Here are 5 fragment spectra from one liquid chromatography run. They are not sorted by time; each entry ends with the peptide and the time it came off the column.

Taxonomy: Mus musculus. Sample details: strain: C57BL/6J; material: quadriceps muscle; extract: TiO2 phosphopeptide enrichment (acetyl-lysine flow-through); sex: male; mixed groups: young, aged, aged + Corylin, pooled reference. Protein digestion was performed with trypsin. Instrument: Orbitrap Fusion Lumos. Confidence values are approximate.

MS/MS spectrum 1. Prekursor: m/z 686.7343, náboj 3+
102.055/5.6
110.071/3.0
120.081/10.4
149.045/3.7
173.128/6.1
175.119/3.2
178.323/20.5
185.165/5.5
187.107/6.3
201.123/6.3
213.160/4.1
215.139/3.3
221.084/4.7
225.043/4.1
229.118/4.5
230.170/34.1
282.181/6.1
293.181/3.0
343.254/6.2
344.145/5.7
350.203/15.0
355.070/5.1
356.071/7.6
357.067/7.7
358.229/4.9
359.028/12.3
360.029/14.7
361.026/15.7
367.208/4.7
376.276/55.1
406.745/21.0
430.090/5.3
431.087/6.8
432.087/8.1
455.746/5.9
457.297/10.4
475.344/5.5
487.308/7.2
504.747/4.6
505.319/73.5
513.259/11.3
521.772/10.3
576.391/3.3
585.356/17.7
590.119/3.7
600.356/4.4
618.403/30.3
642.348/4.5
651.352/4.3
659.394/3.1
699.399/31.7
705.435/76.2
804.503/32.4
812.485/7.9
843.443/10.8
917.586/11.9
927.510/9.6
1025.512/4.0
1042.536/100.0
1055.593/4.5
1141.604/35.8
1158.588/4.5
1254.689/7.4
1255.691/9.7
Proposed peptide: (tmt)-LNQNLN(deam)DVLVSLEK(tmt)
Match probability: 99%
Interpreted peaks:
102.055/5.6 <imm. E>
110.071/3.0 <?>
120.081/10.4 <?>
149.045/3.7 <?>
173.128/6.1 <SL-CO internal>
175.119/3.2 <?>
178.323/20.5 <?>
185.165/5.5 <VL-CO internal>
187.107/6.3 <VS internal>
201.123/6.3 <SL internal>
213.160/4.1 <VL internal>
215.139/3.3 <?>
221.084/4.7 <?>
225.043/4.1 <?>
229.118/4.5 <LN(deam) internal>
230.170/34.1 <tag ion>
282.181/6.1 <?>
293.181/3.0 <?>
343.254/6.2 <b1>
344.145/5.7 <LN(deam)D internal>
350.203/15.0 <?>
355.070/5.1 <?>
356.071/7.6 <?>
357.067/7.7 <?>
358.229/4.9 <?>
359.028/12.3 <?>
360.029/14.7 <?>
361.026/15.7 <?>
367.208/4.7 <?>
376.276/55.1 <y1>
406.745/21.0 <?>
430.090/5.3 <?>
431.087/6.8 <?>
432.087/8.1 <?>
455.746/5.9 <?>
457.297/10.4 <b2>
475.344/5.5 <?>
487.308/7.2 <y2-H2O>
504.747/4.6 <?>
505.319/73.5 <y2>
513.259/11.3 <?>
521.772/10.3 <?>
576.391/3.3 <?>
585.356/17.7 <b3>
590.119/3.7 <?>
600.356/4.4 <?>
618.403/30.3 <y3>
642.348/4.5 <?>
651.352/4.3 <?>
659.394/3.1 <?>
699.399/31.7 <b4>
705.435/76.2 <y4>
804.503/32.4 <y5>
812.485/7.9 <b5>
843.443/10.8 <?>
917.586/11.9 <y6>
927.510/9.6 <b6>
1025.512/4.0 <b7-NH3>
1042.536/100.0 <b7>
1055.593/4.5 <?>
1141.604/35.8 <b8>
1158.588/4.5 <?>
1254.689/7.4 <b9>
1255.691/9.7 <b9 iso1>
RT: 79.0 min

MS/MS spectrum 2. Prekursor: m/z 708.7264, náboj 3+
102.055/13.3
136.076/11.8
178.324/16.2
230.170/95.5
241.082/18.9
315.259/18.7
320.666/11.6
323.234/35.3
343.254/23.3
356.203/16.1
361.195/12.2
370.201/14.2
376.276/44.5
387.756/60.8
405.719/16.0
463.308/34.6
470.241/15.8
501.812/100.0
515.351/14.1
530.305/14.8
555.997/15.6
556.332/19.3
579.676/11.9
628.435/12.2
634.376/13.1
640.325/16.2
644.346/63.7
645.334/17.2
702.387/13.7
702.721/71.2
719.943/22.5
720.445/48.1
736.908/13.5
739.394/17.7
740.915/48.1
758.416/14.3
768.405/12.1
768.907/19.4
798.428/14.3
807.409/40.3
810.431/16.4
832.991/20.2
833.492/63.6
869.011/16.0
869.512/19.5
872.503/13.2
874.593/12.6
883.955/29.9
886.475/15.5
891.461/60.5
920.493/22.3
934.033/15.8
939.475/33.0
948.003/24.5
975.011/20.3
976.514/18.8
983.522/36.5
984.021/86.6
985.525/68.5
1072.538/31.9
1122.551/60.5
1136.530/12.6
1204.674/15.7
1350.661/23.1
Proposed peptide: (tmt)-IGEDYISDLDQ(deam)LRK(tmt)
Match probability: 98%
Interpreted peaks:
102.055/13.3 <imm. E>
136.076/11.8 <imm. Y>
178.324/16.2 <?>
230.170/95.5 <tag ion>
241.082/18.9 <?>
315.259/18.7 <a1>
320.666/11.6 <?>
323.234/35.3 <y3^2>
343.254/23.3 <b1>
356.203/16.1 <?>
361.195/12.2 <?>
370.201/14.2 <?>
376.276/44.5 <y1>
387.756/60.8 <y4^2>
405.719/16.0 <?>
463.308/34.6 <?>
470.241/15.8 <?>
501.812/100.0 <y6^2>
515.351/14.1 <y2-NH3>
530.305/14.8 <?>
555.997/15.6 <?>
556.332/19.3 <?>
579.676/11.9 <?>
628.435/12.2 <y3-NH3>
634.376/13.1 <?>
640.325/16.2 <?>
644.346/63.7 <b4>
645.334/17.2 <?>
702.387/13.7 <?>
702.721/71.2 <p-H2O^3>
719.943/22.5 <?>
720.445/48.1 <?>
736.908/13.5 <?>
739.394/17.7 <?>
740.915/48.1 <y10^2>
758.416/14.3 <?>
768.405/12.1 <?>
768.907/19.4 <?>
798.428/14.3 <y11^2>
807.409/40.3 <b5>
810.431/16.4 <?>
832.991/20.2 <?>
833.492/63.6 <?>
869.011/16.0 <?>
869.512/19.5 <?>
872.503/13.2 <y5-NH3>
874.593/12.6 <?>
883.955/29.9 <?>
886.475/15.5 <?>
891.461/60.5 <y13^2>
920.493/22.3 <b6>
934.033/15.8 <?>
939.475/33.0 <?>
948.003/24.5 <?>
975.011/20.3 <?>
976.514/18.8 <?>
983.522/36.5 <?>
984.021/86.6 <?>
985.525/68.5 <?>
1072.538/31.9 <?>
1122.551/60.5 <b8>
1136.530/12.6 <?>
1204.674/15.7 <y8>
1350.661/23.1 <b10>
RT: 67.8 min

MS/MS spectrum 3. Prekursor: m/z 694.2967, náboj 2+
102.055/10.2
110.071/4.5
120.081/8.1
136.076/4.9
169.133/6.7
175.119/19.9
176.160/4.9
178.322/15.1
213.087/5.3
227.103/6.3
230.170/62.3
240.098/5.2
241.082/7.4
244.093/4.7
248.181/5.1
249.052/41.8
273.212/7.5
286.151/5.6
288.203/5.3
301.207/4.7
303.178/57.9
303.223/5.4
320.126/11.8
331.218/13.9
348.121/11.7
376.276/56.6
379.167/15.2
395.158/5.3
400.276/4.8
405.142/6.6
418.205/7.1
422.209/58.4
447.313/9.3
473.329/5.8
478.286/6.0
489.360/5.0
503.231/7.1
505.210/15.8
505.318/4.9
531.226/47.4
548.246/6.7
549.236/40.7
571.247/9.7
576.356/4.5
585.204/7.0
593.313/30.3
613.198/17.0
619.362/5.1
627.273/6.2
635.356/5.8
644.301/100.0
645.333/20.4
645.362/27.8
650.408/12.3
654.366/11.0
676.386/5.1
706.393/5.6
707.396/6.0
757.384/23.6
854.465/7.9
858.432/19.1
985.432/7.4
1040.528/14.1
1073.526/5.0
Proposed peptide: (tmt)-C(mmts)C(triox)TLPEDQR
Match probability: 90%
Interpreted peaks:
102.055/10.2 <imm. E>
110.071/4.5 <?>
120.081/8.1 <?>
136.076/4.9 <?>
169.133/6.7 <?>
175.119/19.9 <y1>
176.160/4.9 <?>
178.322/15.1 <?>
213.087/5.3 <?>
227.103/6.3 <?>
230.170/62.3 <tag ion>
240.098/5.2 <?>
241.082/7.4 <?>
244.093/4.7 <?>
248.181/5.1 <?>
249.052/41.8 <?>
273.212/7.5 <?>
286.151/5.6 <y2-NH3>
288.203/5.3 <?>
301.207/4.7 <?>
303.178/57.9 <y2>
303.223/5.4 <?>
320.126/11.8 <?>
331.218/13.9 <?>
348.121/11.7 <?>
376.276/56.6 <?>
379.167/15.2 <b1>
395.158/5.3 <?>
400.276/4.8 <?>
405.142/6.6 <?>
418.205/7.1 <y3>
422.209/58.4 <?>
447.313/9.3 <?>
473.329/5.8 <?>
478.286/6.0 <?>
489.360/5.0 <?>
503.231/7.1 <?>
505.210/15.8 <?>
505.318/4.9 <?>
531.226/47.4 <?>
548.246/6.7 <?>
549.236/40.7 <?>
571.247/9.7 <?>
576.356/4.5 <?>
585.204/7.0 <?>
593.313/30.3 <?>
613.198/17.0 <b3-H2O>
619.362/5.1 <?>
627.273/6.2 <y5-NH3>
635.356/5.8 <?>
644.301/100.0 <y5>
645.333/20.4 <?>
645.362/27.8 <?>
650.408/12.3 <?>
654.366/11.0 <?>
676.386/5.1 <?>
706.393/5.6 <?>
707.396/6.0 <?>
757.384/23.6 <y6>
854.465/7.9 <?>
858.432/19.1 <y7>
985.432/7.4 <?>
1040.528/14.1 <?>
1073.526/5.0 <?>
RT: 44.0 min

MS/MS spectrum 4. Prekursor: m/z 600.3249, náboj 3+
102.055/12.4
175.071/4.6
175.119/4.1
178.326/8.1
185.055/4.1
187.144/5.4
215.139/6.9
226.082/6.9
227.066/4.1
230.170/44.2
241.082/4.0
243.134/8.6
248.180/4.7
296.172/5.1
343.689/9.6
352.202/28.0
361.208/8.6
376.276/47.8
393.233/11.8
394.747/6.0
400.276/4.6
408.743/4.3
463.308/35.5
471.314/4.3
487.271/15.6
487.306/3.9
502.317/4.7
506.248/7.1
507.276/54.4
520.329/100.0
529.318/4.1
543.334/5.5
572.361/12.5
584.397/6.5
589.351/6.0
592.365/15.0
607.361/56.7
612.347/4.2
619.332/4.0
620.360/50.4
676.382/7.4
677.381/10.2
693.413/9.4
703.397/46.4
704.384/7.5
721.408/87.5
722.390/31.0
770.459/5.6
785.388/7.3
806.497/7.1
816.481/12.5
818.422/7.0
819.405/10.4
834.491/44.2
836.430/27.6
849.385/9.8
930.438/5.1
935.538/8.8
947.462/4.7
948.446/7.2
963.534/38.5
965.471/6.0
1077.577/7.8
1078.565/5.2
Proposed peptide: (tmt)-YNLTLENN(deam)SGSK(tmt)
Match probability: 99%
Interpreted peaks:
102.055/12.4 <imm. E>
175.071/4.6 <?>
175.119/4.1 <?>
178.326/8.1 <?>
185.055/4.1 <?>
187.144/5.4 <LT-CO internal>
215.139/6.9 <LT internal>
226.082/6.9 <?>
227.066/4.1 <?>
230.170/44.2 <tag ion>
241.082/4.0 <?>
243.134/8.6 <LE internal>
248.180/4.7 <?>
296.172/5.1 <?>
343.689/9.6 <?>
352.202/28.0 <?>
361.208/8.6 <?>
376.276/47.8 <y1>
393.233/11.8 <b1>
394.747/6.0 <?>
400.276/4.6 <?>
408.743/4.3 <?>
463.308/35.5 <y2>
471.314/4.3 <?>
487.271/15.6 <?>
487.306/3.9 <?>
502.317/4.7 <y3-H2O>
506.248/7.1 <?>
507.276/54.4 <b2>
520.329/100.0 <y3>
529.318/4.1 <?>
543.334/5.5 <?>
572.361/12.5 <?>
584.397/6.5 <?>
589.351/6.0 <y4-H2O>
592.365/15.0 <a3>
607.361/56.7 <y4>
612.347/4.2 <?>
619.332/4.0 <?>
620.360/50.4 <b3>
676.382/7.4 <?>
677.381/10.2 <?>
693.413/9.4 <a4>
703.397/46.4 <b4-H2O>
704.384/7.5 <b4-NH3>
721.408/87.5 <b4>
722.390/31.0 <y5>
770.459/5.6 <?>
785.388/7.3 <?>
806.497/7.1 <a5>
816.481/12.5 <b5-H2O>
818.422/7.0 <y6-H2O>
819.405/10.4 <y6-NH3>
834.491/44.2 <b5>
836.430/27.6 <y6>
849.385/9.8 <?>
930.438/5.1 <?>
935.538/8.8 <a6>
947.462/4.7 <y7-H2O>
948.446/7.2 <y7-NH3>
963.534/38.5 <b6>
965.471/6.0 <y7>
1077.577/7.8 <b7>
1078.565/5.2 <y8>
RT: 47.3 min

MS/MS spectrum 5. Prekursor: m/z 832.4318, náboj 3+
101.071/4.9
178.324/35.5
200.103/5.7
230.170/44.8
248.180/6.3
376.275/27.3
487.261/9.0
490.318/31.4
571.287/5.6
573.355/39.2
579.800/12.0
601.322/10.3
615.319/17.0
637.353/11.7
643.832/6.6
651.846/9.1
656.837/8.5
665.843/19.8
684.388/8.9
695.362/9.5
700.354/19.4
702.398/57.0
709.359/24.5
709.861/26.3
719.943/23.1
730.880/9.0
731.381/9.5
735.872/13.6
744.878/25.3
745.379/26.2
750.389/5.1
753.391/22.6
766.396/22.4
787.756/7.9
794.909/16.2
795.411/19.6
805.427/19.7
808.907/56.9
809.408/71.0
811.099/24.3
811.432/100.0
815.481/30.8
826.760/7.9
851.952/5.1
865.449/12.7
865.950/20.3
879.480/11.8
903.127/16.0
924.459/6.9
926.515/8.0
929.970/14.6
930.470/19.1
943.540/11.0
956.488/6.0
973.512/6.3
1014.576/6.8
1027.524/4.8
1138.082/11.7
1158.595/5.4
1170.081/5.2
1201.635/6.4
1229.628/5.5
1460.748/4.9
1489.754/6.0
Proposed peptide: (tmt)-SERLEEAGGATSAQIEM(ox)NK(tmt)
Match probability: 99%
Interpreted peaks:
101.071/4.9 <imm. Q>
178.324/35.5 <?>
200.103/5.7 <?>
230.170/44.8 <tag ion>
248.180/6.3 <?>
376.275/27.3 <y1>
487.261/9.0 <b6^2>
490.318/31.4 <y2>
571.287/5.6 <b9-NH3^2>
573.355/39.2 <y3-CH4SO>
579.800/12.0 <b9^2>
601.322/10.3 <?>
615.319/17.0 <b10^2>
637.353/11.7 <y3>
643.832/6.6 <?>
651.846/9.1 <?>
656.837/8.5 <b11-H2O^2>
665.843/19.8 <b11^2>
684.388/8.9 <?>
695.362/9.5 <?>
700.354/19.4 <b12-H2O^2>
702.398/57.0 <y4-CH4SO>
709.359/24.5 <b12^2>
709.861/26.3 <b12^2 iso1>
719.943/23.1 <?>
730.880/9.0 <?>
731.381/9.5 <?>
735.872/13.6 <b13-H2O^2>
744.878/25.3 <b13^2>
745.379/26.2 <b13^2 iso1>
750.389/5.1 <?>
753.391/22.6 <?>
766.396/22.4 <y4>
787.756/7.9 <?>
794.909/16.2 <?>
795.411/19.6 <?>
805.427/19.7 <?>
808.907/56.9 <b14^2>
809.408/71.0 <b14^2 iso1>
811.099/24.3 <p-CH4SO^3>
811.432/100.0 <?>
815.481/30.8 <y5-CH4SO>
826.760/7.9 <p-NH3^3>
851.952/5.1 <?>
865.449/12.7 <b15^2>
865.950/20.3 <b15^2 iso1>
879.480/11.8 <y5>
903.127/16.0 <?>
924.459/6.9 <?>
926.515/8.0 <?>
929.970/14.6 <b16^2>
930.470/19.1 <b16^2 iso1>
943.540/11.0 <y6-CH4SO>
956.488/6.0 <b6-NH3>
973.512/6.3 <b6>
1014.576/6.8 <y7-CH4SO>
1027.524/4.8 <b7-NH3>
1138.082/11.7 <?>
1158.595/5.4 <b9>
1170.081/5.2 <?>
1201.635/6.4 <a10>
1229.628/5.5 <b10>
1460.748/4.9 <?>
1489.754/6.0 <?>
RT: 39.6 min